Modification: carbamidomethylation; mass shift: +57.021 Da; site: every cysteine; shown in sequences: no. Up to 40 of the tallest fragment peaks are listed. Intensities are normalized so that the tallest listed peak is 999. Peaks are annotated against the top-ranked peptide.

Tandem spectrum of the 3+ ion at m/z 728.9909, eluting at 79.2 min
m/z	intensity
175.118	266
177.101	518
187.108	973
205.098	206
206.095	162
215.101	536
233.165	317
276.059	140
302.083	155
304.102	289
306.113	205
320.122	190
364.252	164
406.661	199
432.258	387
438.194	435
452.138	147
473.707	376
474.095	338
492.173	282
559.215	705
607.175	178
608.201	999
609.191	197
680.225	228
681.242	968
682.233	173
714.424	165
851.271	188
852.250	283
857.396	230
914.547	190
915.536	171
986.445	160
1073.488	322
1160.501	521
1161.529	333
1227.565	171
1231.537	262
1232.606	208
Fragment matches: 175.12 is y1 +R | 432.26 is y3 +KE | 857.40 is y6 +FYD | 986.45 is y7 +E | 1073.49 is y8 +S | 1160.50 is y9 +S | 1231.54 is y10 +A | 215.10 is b2 +DV | 187.11 is a2 | 320.12 is internal-GFD
Top candidate: DVFIGFDCASSEFYDKER [45%]; DVFLGFDCASSEFYDKER [45%]

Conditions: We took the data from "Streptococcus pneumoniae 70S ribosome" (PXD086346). The sample originates from Streptococcus pneumoniae TIGR4. Protein cleavage by trypsin. MS used: Q Exactive HF.